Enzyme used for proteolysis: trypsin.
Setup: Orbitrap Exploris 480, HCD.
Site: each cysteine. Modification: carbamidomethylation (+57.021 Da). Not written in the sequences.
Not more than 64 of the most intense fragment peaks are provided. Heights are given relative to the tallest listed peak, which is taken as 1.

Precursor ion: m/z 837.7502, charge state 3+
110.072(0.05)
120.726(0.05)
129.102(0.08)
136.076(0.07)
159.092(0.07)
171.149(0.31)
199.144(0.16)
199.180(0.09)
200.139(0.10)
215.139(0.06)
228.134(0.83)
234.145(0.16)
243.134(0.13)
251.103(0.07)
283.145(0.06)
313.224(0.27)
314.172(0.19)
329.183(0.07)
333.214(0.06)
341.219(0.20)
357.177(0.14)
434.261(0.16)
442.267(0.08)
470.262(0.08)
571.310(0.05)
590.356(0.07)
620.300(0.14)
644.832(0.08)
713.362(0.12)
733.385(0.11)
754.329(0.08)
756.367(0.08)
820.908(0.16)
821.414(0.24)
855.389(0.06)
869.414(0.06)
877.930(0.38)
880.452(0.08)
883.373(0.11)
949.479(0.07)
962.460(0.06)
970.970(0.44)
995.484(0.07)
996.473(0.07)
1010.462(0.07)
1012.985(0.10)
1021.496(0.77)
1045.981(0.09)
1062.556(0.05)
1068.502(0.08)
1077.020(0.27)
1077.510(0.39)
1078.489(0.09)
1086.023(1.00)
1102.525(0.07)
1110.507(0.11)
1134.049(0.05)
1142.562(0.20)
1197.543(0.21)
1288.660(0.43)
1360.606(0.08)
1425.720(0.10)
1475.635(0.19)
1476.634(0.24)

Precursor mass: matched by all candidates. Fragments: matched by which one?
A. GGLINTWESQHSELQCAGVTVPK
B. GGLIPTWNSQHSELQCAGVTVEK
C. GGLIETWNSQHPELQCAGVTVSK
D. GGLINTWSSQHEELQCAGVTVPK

Pick C, GGLIETWNSQHPELQCAGVTVSK. b and y ions matched to peaks: 9 for A, 4 for B, 21 for C and 4 for D.

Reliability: high
Peaks accounted for:
| m/z | ion |
|---|---|
| 110.072 | imm H |
| 129.102 | y1-H2O |
| 159.092 | imm W |
| 200.139 | a3 |
| 215.139 | IE-CO internal |
| 228.134 | b3 |
| 234.145 | y2 |
| 243.134 | IE internal |
| 313.224 | a4 |
| 329.183 | AGVT internal |
| 333.214 | y3 |
| 341.219 | b4 |
| 434.261 | y4 |
| 442.267 | a5 |
| 470.262 | b5 |
| 571.310 | b6 |
| 590.356 | y6 |
| 644.832 | y12++ |
| 713.362 | y13++ |
| 820.908 | y15++ |
| 821.414 | y8 |
| 869.414 | y16-NH3++ |
| 877.930 | y16++ |
| 949.479 | y9 |
| 962.460 | y17-NH3++ |
| 970.970 | y17++ |
| 1012.985 | y18-NH3++ |
| 1021.496 | y18++ |
| 1062.556 | y10 |
| 1077.020 | y19-H2O++ |
| 1077.510 | y19-NH3++ |
| 1086.023 | y19++ |
| 1134.049 | y20-NH3++ |
| 1142.562 | y20++ |
| 1288.660 | y12 |
| 1425.720 | y13 |